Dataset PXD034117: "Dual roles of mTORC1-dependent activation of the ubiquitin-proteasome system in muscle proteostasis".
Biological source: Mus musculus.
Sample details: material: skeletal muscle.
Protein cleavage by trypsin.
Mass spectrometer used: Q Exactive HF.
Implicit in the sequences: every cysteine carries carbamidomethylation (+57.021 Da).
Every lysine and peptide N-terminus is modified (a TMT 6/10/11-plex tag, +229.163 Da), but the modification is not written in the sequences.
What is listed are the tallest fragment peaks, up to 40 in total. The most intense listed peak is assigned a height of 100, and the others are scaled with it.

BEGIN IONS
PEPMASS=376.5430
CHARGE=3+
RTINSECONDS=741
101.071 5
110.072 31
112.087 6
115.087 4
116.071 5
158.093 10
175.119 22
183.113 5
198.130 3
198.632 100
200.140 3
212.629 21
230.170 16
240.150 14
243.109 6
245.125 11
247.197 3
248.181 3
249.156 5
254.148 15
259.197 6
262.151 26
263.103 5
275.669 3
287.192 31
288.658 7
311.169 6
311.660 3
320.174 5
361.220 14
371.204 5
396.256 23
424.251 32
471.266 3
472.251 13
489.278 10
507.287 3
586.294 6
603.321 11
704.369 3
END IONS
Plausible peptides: {"GHTNQVSR": "confident"}
Modifications: only the fixed ones | Elemental formula: C43[13C]4H79N16[15N]O15 | Calculated monoisotopic mass: 1126.6046 Da | Mass error: +2.3 ppm | Intensity explained: 67% | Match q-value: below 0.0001 | Protein: WD repeat-containing protein 1 (Wdr1, O88342) | Protein positions: 363-370 | Protein's organism: Mus musculus | Neutral mass: 1126.607 Da
Peak labels: 424.25 is b2; 110.07 is H immonium; 287.19 is b1; 262.15 is y2; 396.26 is a2; 175.12 is y1; 212.63 is b2^2; 230.17 is intact tag; 254.15 is b3-H2O^2; 361.22 is y3; 472.25 is y4-NH3; 245.13 is y2-NH3; 603.32 is y5; 158.09 is y1-NH3; 489.28 is y4; 259.20 is a1; 311.17 is b4-H2O^2; 586.29 is y5-NH3; 243.11 is int NQ; 112.09 is R-NH3 immonium; 320.17 is b4^2; 101.07 is Q immonium; 471.27 is y4-H2O; 311.66 is b4-NH3^2; 507.29 is b3-H2O; 704.37 is y6